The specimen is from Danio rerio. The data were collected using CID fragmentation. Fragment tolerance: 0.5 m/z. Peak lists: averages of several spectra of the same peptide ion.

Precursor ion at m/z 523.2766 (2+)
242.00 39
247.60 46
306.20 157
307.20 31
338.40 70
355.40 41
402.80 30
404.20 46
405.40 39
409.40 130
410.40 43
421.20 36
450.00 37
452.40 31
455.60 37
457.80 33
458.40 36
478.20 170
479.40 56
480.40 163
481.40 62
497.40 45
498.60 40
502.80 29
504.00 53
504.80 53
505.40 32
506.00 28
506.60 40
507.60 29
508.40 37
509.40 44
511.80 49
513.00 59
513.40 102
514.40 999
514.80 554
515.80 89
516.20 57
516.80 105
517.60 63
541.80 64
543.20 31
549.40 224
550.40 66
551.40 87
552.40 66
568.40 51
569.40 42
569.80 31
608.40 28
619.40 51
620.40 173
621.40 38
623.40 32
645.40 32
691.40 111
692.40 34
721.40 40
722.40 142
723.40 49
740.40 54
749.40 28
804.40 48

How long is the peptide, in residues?
10 residues long.

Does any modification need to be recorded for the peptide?
No.

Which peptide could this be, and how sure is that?
* QLLAAAGDMR (near certain)

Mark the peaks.
306.20 -> y2 | 355.40 -> b3 | 409.40 -> b4-NH3 | 410.40 -> b4-NH3 iso1 | 421.20 -> y3 | 478.20 -> y4 | 480.40 -> b5-NH3 | 481.40 -> b5-NH3 iso1 | 497.40 -> b5 | 514.40 -> prec-H2O++ | 549.40 -> y5 | 551.40 -> b6-NH3 | 568.40 -> b6 | 608.40 -> b7-NH3 | 620.40 -> y6 | 621.40 -> y6 iso1 | 691.40 -> y7 | 692.40 -> y7 iso1 | 722.40 -> b8-H2O | 740.40 -> b8 | 804.40 -> y8

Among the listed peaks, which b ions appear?
b3, b5, b6 and b8.

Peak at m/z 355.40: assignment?
mz=355.40; ion=b3; description=the first 3 residues (QLL), charge 1+